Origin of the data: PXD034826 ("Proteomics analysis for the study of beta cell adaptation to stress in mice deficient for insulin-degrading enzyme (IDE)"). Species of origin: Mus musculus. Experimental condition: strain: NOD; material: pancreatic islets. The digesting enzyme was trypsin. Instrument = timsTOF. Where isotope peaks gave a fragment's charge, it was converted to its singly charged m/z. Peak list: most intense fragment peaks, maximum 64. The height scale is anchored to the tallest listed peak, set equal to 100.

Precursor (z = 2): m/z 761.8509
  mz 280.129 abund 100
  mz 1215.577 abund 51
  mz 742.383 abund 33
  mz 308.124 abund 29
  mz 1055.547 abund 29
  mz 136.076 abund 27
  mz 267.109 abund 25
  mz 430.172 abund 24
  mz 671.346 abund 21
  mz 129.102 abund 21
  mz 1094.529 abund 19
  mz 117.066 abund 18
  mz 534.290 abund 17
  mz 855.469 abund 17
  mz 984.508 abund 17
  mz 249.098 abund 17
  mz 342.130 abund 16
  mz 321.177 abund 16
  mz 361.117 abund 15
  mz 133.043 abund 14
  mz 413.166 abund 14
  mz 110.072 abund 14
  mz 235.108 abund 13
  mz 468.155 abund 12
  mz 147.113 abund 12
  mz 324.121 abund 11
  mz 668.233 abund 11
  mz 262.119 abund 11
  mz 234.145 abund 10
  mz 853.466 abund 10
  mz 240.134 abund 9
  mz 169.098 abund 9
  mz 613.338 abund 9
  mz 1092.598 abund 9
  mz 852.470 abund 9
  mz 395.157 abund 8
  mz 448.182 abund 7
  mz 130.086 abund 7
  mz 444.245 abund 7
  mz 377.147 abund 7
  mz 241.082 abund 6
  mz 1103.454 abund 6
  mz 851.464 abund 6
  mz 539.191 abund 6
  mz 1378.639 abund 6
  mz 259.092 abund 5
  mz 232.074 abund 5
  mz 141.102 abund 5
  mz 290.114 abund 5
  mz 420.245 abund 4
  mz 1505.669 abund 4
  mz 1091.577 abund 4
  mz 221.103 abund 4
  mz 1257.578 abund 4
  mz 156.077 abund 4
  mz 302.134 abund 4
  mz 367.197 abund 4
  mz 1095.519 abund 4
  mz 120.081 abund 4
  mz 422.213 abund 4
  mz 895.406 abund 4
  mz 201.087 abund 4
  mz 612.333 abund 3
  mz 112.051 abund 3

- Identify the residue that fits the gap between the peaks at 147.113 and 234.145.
  The interval measures 87.032 and matches serine (S), residue mass 87.032.

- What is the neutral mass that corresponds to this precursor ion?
  First m/z − 1.00728, then × 2: 1521.687 Da.

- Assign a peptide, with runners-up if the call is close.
  [+57.0215]-SYC[+57.0215]AEIAHNVSSK - fairly high, 85%

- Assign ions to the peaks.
  110.07 = imm. H; 117.07 = a1; 129.10 = y1-H2O; 130.09 = y1-NH3; 133.04 = imm. C(cam); 136.08 = imm. Y; 147.11 = y1; 201.09 = internal AE; 232.07 = internal C[+57.0215]A; 234.15 = y2; 280.13 = a2; 290.11 = b2-H2O; 308.12 = b2; 321.18 = y3; 361.12 = internal C[+57.0215]AE; 420.25 = y4; 422.21 = internal AHNV; 468.16 = b3; 534.29 = y5; 539.19 = b4; 668.23 = b5; 671.35 = y6; 742.38 = y7; 855.47 = y8; 984.51 = y9; 1055.55 = y10; 1103.45 = b9; 1215.58 = y11; 1378.64 = y12

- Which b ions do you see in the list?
  b2, b3, b4, b5 and b9.

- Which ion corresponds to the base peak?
  m/z 280.129 is labelled a2, which refers to the first 2 residues (SY), charge 1+, minus CO.